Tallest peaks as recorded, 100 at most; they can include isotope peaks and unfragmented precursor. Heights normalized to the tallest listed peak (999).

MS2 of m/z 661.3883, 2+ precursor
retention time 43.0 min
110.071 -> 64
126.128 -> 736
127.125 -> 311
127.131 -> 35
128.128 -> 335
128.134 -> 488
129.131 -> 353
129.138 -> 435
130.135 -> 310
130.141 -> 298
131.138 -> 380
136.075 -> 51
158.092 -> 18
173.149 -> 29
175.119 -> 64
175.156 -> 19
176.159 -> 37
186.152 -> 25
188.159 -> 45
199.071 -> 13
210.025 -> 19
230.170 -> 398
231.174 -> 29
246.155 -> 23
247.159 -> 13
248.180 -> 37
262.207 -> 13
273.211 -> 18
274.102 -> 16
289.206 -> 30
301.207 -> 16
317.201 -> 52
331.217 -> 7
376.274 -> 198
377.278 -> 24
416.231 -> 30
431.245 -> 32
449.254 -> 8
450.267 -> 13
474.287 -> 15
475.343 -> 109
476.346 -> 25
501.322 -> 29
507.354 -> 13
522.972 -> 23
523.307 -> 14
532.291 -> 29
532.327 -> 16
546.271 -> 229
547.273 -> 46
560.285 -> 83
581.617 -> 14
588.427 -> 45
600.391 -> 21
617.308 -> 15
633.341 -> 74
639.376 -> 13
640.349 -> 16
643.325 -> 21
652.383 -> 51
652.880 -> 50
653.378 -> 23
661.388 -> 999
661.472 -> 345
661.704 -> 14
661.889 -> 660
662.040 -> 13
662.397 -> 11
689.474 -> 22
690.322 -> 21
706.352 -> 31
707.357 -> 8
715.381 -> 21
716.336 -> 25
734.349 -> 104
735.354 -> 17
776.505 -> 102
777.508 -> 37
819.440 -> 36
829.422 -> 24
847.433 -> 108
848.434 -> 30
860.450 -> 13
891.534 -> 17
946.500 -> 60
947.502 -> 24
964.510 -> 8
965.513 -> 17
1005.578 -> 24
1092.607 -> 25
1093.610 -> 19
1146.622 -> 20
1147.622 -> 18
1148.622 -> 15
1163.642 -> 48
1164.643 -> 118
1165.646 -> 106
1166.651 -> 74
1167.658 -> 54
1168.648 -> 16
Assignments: 376.274 (y1 +K[TMT6plex]); 475.343 (y2 +V); 588.427 (y3 +I); 689.474 (y4 +T); 776.505 (y5 +S); 891.534 (y6 +D); 1005.578 (y7 +N); 317.201 (b1 +[TMT6plex]-S); 431.245 (b2 +N); 546.271 (b3 +D); 734.349 (b5 +ST); 847.433 (b6 +I); 946.500 (b7 +V); 716.336 (b5-H2O); 829.422 (b6-H2O); 289.206 (a1); 706.352 (a5); 819.440 (a6); 652.383 (precursor-H2O^2); 661.388 (precursor^2); 230.170 (whole tag); 126.128 (tag reporter); 127.125 (tag reporter); 127.131 (tag reporter); 128.128 (tag reporter); 128.134 (tag reporter); 129.131 (tag reporter); 129.138 (tag reporter); 130.135 (tag reporter); 130.141 (tag reporter); 131.138 (tag reporter); 231.174 (whole tag isotope); 377.278 (y1 isotope); 476.346 (y2 isotope); 547.273 (b3 isotope); 652.880 (precursor-H2O^2 isotope); 653.378 (precursor-H2O^2 2nd isotope); 661.889 (precursor^2 isotope); 662.397 (precursor^2 2nd isotope); 707.357 (a5 isotope); 735.354 (b5 isotope); 777.508 (y5 isotope); 848.434 (b6 isotope); 947.502 (b7 isotope)
Proposed sequence: [TMT6plex]-SNDSTIVK[TMT6plex], 99%
Mods: a TMT 6/10/11-plex tag on the N-terminus and a TMT 6/10/11-plex tag on K8 | Calculated monoisotopic mass: 1320.7655 Da | Intensity explained: 79% | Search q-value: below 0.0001 | Protein's organism: Mus musculus | Observed mass: 1320.762 Da | Order taken from the database: none

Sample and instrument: Sample origin: Mus musculus. The peptides come from proteins digested with trypsin. Fragmentation: HCD; instrument: Q Exactive Plus.